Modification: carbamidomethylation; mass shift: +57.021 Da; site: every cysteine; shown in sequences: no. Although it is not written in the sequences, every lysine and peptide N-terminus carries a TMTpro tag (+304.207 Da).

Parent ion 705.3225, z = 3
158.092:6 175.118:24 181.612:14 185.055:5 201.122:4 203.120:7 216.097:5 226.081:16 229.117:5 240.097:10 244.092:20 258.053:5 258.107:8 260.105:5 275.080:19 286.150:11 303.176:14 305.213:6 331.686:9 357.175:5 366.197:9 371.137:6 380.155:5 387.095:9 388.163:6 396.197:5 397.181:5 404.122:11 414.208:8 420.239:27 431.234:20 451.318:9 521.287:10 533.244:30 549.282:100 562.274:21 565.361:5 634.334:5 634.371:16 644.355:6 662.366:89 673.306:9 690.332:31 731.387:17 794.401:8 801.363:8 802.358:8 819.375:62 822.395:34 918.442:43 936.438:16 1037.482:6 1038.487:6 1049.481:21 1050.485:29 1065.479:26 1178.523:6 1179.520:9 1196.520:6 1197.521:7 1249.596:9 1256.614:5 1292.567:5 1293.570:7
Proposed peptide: DEICNEMVEQMQQR
Confidence in the match: 99%
Other possibilities: nothing close
Explained intensity: 78%
Protein match: Kinesin-like protein KIF20A (KIF20A, O95235)
Protein positions: 590-603
Taxon: Homo sapiens
Observed mass: 2112.946 Da
Ions assigned: 158.092 = y1-NH3 | 175.118 = y1 | 201.122 = VE-CO internal | 216.097 = NE-CO internal | 226.081 = NE-H2O internal | 229.117 = VE internal | 240.097 = EQ-H2O internal | 244.092 = NE internal | 258.107 = EQ internal | 260.105 = QM internal | 275.080 = CN internal | 286.150 = y2-NH3 | 303.176 = y2 | 305.213 = cleaved tag | 357.175 = VEQ internal | 388.163 = ICN internal | 404.122 = CNE internal | 414.208 = y3-NH3 | 420.239 = b1 | 431.234 = y3 | 521.287 = a2 | 549.282 = b2 | 562.274 = y4 | 634.371 = a3 | 644.355 = b3-H2O | 662.366 = b3 | 673.306 = y5-NH3 | 690.332 = y5 | 794.401 = a4 | 801.363 = y6-H2O | 819.375 = y6 | 822.395 = b4 | 918.442 = y7 | 936.438 = b5 | 1037.482 = a6 | 1038.487 = a6+i | 1049.481 = y8 | 1065.479 = b6 | 1178.523 = y9 | 1196.520 = b7 | 1197.521 = b7+i | 1292.567 = y10

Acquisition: The origin of the sample is Homo sapiens. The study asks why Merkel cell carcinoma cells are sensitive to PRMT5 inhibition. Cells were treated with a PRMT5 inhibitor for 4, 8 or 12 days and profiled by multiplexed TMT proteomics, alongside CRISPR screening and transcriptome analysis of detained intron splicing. For digestion, trypsin was used. Fragmentation: HCD; instrument: Orbitrap Eclipse.